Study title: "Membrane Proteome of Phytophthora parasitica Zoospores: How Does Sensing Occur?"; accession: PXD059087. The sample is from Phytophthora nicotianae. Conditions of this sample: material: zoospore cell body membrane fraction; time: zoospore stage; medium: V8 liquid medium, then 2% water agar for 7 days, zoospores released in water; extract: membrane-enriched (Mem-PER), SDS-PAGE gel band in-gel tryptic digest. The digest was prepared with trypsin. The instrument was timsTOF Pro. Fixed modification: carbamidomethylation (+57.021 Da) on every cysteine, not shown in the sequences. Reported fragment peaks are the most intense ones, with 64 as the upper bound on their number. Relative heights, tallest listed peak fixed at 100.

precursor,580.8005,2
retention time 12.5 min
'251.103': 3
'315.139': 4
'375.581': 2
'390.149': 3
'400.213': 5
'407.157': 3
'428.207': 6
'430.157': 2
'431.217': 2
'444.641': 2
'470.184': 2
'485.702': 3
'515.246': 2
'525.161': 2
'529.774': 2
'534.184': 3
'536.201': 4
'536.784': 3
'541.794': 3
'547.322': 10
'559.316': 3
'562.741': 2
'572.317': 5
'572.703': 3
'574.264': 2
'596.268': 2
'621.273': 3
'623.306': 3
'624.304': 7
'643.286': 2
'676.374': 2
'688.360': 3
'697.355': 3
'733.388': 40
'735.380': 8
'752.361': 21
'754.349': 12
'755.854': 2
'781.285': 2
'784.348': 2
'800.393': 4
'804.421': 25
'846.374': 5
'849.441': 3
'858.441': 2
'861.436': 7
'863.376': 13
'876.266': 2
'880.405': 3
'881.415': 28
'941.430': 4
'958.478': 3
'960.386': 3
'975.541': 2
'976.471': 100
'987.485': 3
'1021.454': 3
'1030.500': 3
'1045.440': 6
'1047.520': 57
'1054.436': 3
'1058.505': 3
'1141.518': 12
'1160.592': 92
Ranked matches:
1) LAN(deam)GAGETSLAR (99%)
Elemental formula: C47H81N15O19 | Calculated monoisotopic mass: 1159.5833 Da | Matched intensity: 60% | Bonds covered: 7 of 11 | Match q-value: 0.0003 | Measured neutral mass: 1159.586 Da | Residues the ladder does not order: T8-R12
Interpreted peaks: b5 = 428.207; y9^2 = 431.217; y11-H2O^2 = 515.246; y5 = 547.322; b7-H2O = 596.268; y6 = 676.374; y7 = 733.388; b9-H2O = 784.348; y8 = 804.421; y9 = 861.436; y10 = 976.471; y11-NH3 = 1030.500; y11 = 1047.520; p = 1160.592